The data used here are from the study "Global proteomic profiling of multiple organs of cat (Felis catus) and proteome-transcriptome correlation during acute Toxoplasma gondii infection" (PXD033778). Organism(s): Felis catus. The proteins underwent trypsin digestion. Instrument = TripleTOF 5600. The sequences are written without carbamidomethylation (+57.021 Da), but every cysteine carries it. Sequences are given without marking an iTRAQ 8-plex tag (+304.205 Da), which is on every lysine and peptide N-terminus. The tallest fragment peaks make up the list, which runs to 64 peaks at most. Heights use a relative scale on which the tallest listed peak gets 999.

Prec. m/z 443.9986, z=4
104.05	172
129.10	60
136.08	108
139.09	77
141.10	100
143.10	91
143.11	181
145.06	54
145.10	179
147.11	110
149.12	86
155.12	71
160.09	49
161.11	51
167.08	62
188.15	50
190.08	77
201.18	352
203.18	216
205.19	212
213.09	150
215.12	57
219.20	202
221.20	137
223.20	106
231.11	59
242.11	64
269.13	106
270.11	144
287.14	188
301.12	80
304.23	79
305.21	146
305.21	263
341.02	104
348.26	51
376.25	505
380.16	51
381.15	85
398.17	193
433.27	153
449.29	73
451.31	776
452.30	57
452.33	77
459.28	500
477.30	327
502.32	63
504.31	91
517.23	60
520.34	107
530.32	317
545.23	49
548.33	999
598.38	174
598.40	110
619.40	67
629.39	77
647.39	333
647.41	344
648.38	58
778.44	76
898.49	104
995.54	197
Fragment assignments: 451.31 is y_1 +K, 598.38 is y_2 +F, 898.49 is y_5 +DGQ, 995.54 is y_6 +P, 376.25 is b_1 +A, 477.30 is b_2 +T, 548.33 is b_3 +A, 778.44 is b_5 +VM, 459.28 is b_2-H2O, 530.32 is b_3-H2O, 629.39 is b_4-H2O, 348.26 is a_1, 520.34 is a_3, 213.09 is internal PD, 231.11 is internal VM, 270.11 is internal PDG, 398.17 is internal PDGQ, 545.23 is internal PDGQF, 104.05 is immonium M, 305.21 is intact tag
Top candidate: ATAVMPDGQFK
Match probability: 99%
Could also be: none found
Modifications: only the fixed ones | Theoretical neutral mass: 1771.9752 Da | Precursor error: -5.6 ppm | Bond coverage: 7 of 10 | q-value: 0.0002 | Observed mass: 1771.965 Da